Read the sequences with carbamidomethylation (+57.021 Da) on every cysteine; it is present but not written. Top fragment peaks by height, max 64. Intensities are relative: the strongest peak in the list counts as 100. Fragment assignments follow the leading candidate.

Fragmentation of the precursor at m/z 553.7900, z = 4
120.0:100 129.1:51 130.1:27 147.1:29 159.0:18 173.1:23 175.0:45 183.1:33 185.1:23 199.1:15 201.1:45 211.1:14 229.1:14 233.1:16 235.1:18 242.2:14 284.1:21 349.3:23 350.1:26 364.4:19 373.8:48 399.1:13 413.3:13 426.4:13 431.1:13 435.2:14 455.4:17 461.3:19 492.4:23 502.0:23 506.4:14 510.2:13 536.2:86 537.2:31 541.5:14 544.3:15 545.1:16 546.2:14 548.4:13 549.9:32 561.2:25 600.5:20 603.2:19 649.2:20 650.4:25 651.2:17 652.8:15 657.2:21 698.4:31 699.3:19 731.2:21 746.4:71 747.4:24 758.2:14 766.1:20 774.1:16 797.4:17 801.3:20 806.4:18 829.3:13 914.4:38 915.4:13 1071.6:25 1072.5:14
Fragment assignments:
m/z 120.0: imm. F
m/z 129.1: y1-H2O
m/z 175.0: y3++
m/z 549.9: y10++
m/z 698.4: y6
m/z 147.1: y1
m/z 561.2: y5
m/z 349.3: y3
m/z 657.2: b5
m/z 797.4: y7
m/z 544.3: y5-NH3
m/z 506.4: y9++
m/z 758.2: b13++
m/z 510.2: b4
Best match: FPHQFNDDLSTLVHLVTTK
P(correct): 0.99
Alternatives: none found
PTMs: none
Calculated monoisotopic mass: 2211.1324 Da
Share of listed intensity explained: 28%
Protein: LD20667p (Zir, Q9VPI9)
Position in protein: 996-1014
Measured neutral mass: 2211.131 Da

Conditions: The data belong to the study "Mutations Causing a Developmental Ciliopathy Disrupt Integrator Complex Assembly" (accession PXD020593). The study's record names Drosophila melanogaster and Homo sapiens. Digestion protease: trypsin. Acquisition was done on Orbitrap Fusion. Fragment tolerance: 0.5 m/z.